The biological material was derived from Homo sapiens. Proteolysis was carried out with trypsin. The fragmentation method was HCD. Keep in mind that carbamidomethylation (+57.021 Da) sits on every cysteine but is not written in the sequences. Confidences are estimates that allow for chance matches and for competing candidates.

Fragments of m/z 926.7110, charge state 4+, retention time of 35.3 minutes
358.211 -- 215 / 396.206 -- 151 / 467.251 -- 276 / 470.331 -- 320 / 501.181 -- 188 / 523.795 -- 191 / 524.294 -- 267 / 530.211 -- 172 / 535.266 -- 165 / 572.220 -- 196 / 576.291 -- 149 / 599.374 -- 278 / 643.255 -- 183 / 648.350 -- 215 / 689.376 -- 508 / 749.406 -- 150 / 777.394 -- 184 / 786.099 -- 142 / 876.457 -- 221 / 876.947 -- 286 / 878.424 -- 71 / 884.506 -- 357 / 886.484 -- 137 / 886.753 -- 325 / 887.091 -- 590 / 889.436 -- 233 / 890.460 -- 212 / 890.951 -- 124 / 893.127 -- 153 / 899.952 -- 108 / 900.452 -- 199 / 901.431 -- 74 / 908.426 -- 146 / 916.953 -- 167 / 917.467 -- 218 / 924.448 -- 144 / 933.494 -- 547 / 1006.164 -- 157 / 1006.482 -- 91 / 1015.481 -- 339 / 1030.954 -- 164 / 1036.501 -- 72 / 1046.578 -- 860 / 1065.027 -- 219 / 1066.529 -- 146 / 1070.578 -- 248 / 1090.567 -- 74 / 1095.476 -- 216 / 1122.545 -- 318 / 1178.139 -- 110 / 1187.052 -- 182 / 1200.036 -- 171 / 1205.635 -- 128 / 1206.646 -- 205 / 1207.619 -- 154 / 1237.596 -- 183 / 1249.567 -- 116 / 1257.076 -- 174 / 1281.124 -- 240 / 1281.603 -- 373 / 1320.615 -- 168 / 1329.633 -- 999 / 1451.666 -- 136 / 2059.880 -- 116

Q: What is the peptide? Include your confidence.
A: KFHYLPFLPSTEDVYDCRVEHWGLDEPLLK
Assignment confidence: 99%

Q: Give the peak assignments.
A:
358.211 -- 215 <int(LPF)> / 396.206 -- 151 <b3-NH3> / 467.251 -- 276 <b7^2+> / 470.331 -- 320 <y4> / 501.181 -- 188 <?> / 523.795 -- 191 <b8^2+> / 524.294 -- 267 <?> / 530.211 -- 172 <int(PSTED)> / 535.266 -- 165 <?> / 572.220 -- 196 <?> / 576.291 -- 149 <b4> / 599.374 -- 278 <y5> / 643.255 -- 183 <?> / 648.350 -- 215 <?> / 689.376 -- 508 <b5> / 749.406 -- 150 <?> / 777.394 -- 184 <?> / 786.099 -- 142 <?> / 876.457 -- 221 <y14^2+> / 876.947 -- 286 <?> / 878.424 -- 71 <?> / 884.506 -- 357 <y8> / 886.484 -- 137 <?> / 886.753 -- 325 <y22^3+> / 887.091 -- 590 <y22^3+ 13C> / 889.436 -- 233 <?> / 890.460 -- 212 <?> / 890.951 -- 124 <?> / 893.127 -- 153 <?> / 899.952 -- 108 <?> / 900.452 -- 199 <?> / 901.431 -- 74 <?> / 908.426 -- 146 <?> / 916.953 -- 167 <?> / 917.467 -- 218 <?> / 924.448 -- 144 <y23^3+> / 933.494 -- 547 <b7> / 1006.164 -- 157 <?> / 1006.482 -- 91 <y16-H2O^2+> / 1015.481 -- 339 <y16^2+> / 1030.954 -- 164 <?> / 1036.501 -- 72 <?> / 1046.578 -- 860 <b8> / 1065.027 -- 219 <y17^2+> / 1066.529 -- 146 <?> / 1070.578 -- 248 <y9> / 1090.567 -- 74 <?> / 1095.476 -- 216 <?> / 1122.545 -- 318 <y18^2+> / 1178.139 -- 110 <?> / 1187.052 -- 182 <y19^2+> / 1200.036 -- 171 <?> / 1205.635 -- 128 <?> / 1206.646 -- 205 <?> / 1207.619 -- 154 <?> / 1237.596 -- 183 <y20^2+> / 1249.567 -- 116 <?> / 1257.076 -- 174 <?> / 1281.124 -- 240 <?> / 1281.603 -- 373 <?> / 1320.615 -- 168 <y22-H2O^2+> / 1329.633 -- 999 <y22^2+> / 1451.666 -- 136 <?> / 2059.880 -- 116 <?>

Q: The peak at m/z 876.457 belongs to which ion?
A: At m/z 876.457 the ion is y14^2+, which denotes the last 14 residues (CRVEHWGLDEPLLK), charge 2+.

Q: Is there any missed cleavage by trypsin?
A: Yes; the enzyme missed 2, after K1 and R18.

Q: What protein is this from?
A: HLA class II histocompatibility antigen, DR alpha chain (HLA-DRA, P01903), residues 172 to 201.

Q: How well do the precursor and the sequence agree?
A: m/z (calc) = 926.7118; error = -0.9 ppm.